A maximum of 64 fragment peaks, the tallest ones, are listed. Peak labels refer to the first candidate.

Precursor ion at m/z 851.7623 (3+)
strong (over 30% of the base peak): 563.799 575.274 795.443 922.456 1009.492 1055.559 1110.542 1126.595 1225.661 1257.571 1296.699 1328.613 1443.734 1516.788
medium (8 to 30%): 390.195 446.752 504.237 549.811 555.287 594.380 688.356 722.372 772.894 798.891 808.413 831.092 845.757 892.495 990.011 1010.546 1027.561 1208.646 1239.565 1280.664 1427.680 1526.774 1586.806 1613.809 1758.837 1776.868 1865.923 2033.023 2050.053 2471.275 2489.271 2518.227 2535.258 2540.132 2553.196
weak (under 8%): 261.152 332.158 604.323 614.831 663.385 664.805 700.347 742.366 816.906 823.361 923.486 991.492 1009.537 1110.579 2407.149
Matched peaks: 261.152 (y2), 332.158 (int PYA), 390.195 (y3), 446.752 (b8++), 504.237 (y4), 555.287 (b10-NH3++), 563.799 (b10++), 575.274 (y5), 594.380 (b5), 604.323 (b11-H2O++), 663.385 (b6-H2O), 664.805 (y12++), 688.356 (y6), 722.372 (b13++), 742.366 (y7-NH3), 772.894 (b14++), 795.443 (b7), 845.757 (p-H2O+++), 892.495 (b8), 922.456 (y8), 990.011 (b18++), 991.492 (y9-H2O), 1009.492 (y9), 1027.561 (a9), 1055.559 (b9), 1110.542 (y10), 1126.595 (b10), 1208.646 (b11-NH3), 1225.661 (b11), 1239.565 (y11-H2O), 1257.571 (y11), 1296.699 (b12), 1328.613 (y12), 1427.680 (y13), 1443.734 (b13), 1526.774 (b14-H2O), 1613.809 (b15-H2O), 1758.837 (y16), 1776.868 (b16-H2O), 1865.923 (b17), 2033.023 (b19-NH3), 2050.053 (b19), 2407.149 (b22)
Interpretation: RLPNLSNPYAVAM(ox)TSYALANENK (99%)
PTMs: oxidation on M13
Chemical formula: C111H177N31O36S
Error: -1.7 ppm
Cleavages seen: 16 of 22
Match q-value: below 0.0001
Observed mass: 2552.265 Da

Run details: Proteins were proteolysed with trypsin. The mass spectrometer was timsTOF Pro.